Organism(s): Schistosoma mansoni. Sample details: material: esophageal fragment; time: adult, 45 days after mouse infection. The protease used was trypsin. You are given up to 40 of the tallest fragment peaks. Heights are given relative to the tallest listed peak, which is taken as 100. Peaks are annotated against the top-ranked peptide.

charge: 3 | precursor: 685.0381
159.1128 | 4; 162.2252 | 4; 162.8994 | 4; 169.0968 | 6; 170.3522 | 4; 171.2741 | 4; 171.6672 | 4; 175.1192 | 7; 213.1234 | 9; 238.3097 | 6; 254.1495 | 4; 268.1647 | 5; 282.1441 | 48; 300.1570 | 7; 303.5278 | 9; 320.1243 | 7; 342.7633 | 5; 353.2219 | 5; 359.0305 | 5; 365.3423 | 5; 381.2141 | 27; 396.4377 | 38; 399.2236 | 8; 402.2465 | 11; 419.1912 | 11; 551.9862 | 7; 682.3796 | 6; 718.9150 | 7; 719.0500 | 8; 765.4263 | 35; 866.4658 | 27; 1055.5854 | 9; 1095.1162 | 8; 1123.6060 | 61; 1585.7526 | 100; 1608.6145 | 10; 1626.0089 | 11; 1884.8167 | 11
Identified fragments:
m/z 175.1192: y1 +R
m/z 402.2465: y4 +GVA
m/z 765.4263: y7 +SYI
m/z 866.4658: y8 +T
m/z 1123.6060: y11 +GSL
m/z 213.1234: b2 +(+42.01)-AV
m/z 300.1570: b3 +S
m/z 399.2236: b4 +V
m/z 282.1441: b3-H2O
m/z 381.2141: b4-H2O
m/z 320.1243: int(GFD)
m/z 419.1912: int(VGFD)
Assignment: (+42.01)-AVSVVGFDIGSLTSYIGVAR
Reliability: very likely
Mods: acetylation on the N-terminus; Theoretical neutral mass: 2052.0892 Da; Precursor mass error: +1.6 ppm; Explained intensity: 47%; Bonds covered: 8 of 19; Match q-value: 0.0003; Neutral mass: 2052.092 Da; Residues the ladder does not order: A1-V2, V5-I9, G10-L12, S14-I16, G17-A19